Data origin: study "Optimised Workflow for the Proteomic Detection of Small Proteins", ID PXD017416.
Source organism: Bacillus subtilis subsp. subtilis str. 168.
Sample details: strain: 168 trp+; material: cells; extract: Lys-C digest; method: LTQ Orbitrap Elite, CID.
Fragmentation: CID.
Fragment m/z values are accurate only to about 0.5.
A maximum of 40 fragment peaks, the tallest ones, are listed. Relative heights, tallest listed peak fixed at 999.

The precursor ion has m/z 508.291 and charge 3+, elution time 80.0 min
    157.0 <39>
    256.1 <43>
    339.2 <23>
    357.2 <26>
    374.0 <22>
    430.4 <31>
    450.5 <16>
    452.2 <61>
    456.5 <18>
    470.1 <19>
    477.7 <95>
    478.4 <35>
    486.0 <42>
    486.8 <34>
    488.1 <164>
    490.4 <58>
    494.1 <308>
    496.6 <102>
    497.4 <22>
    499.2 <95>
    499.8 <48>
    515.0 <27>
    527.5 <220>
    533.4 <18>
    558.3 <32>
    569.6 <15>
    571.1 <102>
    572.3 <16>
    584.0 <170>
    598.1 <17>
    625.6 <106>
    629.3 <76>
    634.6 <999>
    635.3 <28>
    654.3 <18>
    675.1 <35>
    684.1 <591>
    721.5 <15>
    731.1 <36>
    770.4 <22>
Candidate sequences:
1) [Carbamyl]-LVTIVGHGAEEVKK (confidence 35%)
Observed mass: 1521.851 Da
Peak assignments:
y12++: 634.6
y13++: 684.1
y10++: 527.5
y11++: 584.0
y9++: 477.7
b2: 256.1
b1: 157.0
b3: 357.2
b3-H2O: 339.2